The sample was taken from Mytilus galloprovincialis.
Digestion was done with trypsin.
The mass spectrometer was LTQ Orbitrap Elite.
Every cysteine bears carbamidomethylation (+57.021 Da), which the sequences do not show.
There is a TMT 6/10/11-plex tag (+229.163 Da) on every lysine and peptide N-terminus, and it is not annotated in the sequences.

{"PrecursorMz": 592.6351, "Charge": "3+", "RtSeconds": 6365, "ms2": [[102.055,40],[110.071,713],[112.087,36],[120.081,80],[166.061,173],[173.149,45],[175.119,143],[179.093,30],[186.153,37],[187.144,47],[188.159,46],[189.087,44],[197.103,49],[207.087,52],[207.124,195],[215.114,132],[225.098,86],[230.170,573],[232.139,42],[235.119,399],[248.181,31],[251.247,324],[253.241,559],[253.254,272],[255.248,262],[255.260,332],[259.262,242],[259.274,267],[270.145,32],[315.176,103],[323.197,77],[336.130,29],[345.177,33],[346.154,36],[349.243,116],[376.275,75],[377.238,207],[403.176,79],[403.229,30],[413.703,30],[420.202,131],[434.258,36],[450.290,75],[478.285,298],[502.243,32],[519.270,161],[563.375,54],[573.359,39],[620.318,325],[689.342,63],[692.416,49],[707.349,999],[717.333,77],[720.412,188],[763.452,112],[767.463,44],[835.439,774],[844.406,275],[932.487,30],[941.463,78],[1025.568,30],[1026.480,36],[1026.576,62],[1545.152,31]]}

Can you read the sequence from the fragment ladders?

Taking the precursor at m/z 592.6351 with its charge of 3+, we get a neutral mass of 1774.883 Da.

With water plus a proton (19.018) as the starting point, the y ladder from the C-terminus reads:
y1 175.119: +156.101 = R
y2 232.139: +57.020 = G
y4 420.202: +188.063 = maybe G + M, or S + T; order not shown
y5 519.270: +99.068 = V
y6 620.318: +101.048 = T
y7 707.349: +87.031 = S
y8 844.406: +137.057 = H
y9 941.463: +97.057 = P
MH+ minus the last y ion: 834.43 = an unresolved gap

Stepping through the b ions from the N-terminus, beginning from a proton (1.007):
b1 377.238: +376.231 = F with the terminal +229.16
b2 478.285: +101.047 = T
b4 720.412: +242.127 = maybe E + L/I; order not shown
b5 835.439: +115.027 = D
b6 932.487: +97.048 = P

Result: FT[242.127]DPHSTV[188.063]GR, incomplete where a mass is shown.

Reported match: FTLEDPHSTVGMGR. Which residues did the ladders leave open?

LE weighs 242.127, for the gap of 242.127.
GM weighs 188.062, for the gap of 188.063.
The whole peptide comes to 1774.888 Da, against 1774.883 measured.

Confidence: 0.99
Fragment ions: imm E at 102.06; imm H at 110.07; imm R-NH3 at 112.09; imm F at 120.08; y1+ at 175.12; int(ST) at 189.09; int(HS-CO) at 197.10; int(HS-H2O) at 207.09; int(PH-CO) at 207.12; y2-NH3+ at 215.11; int(HS) at 225.10; cleaved tag at 230.17; y2+ at 232.14; int(PH) at 235.12; y7-H2O++ at 345.18; y3-NH3+ at 346.15; a1+ at 349.24; b1+ at 377.24; y4-NH3+ at 403.18; y8-H2O++ at 413.70; y4+ at 420.20; a2+ at 450.29; b2+ at 478.29; y5-NH3+ at 502.24; y5+ at 519.27; a3+ at 563.38; b3-H2O+ at 573.36; y6+ at 620.32; y7-H2O+ at 689.34; a4+ at 692.42; y7+ at 707.35; b4+ at 720.41; b5+ at 835.44; y8+ at 844.41; b6+ at 932.49; y9+ at 941.46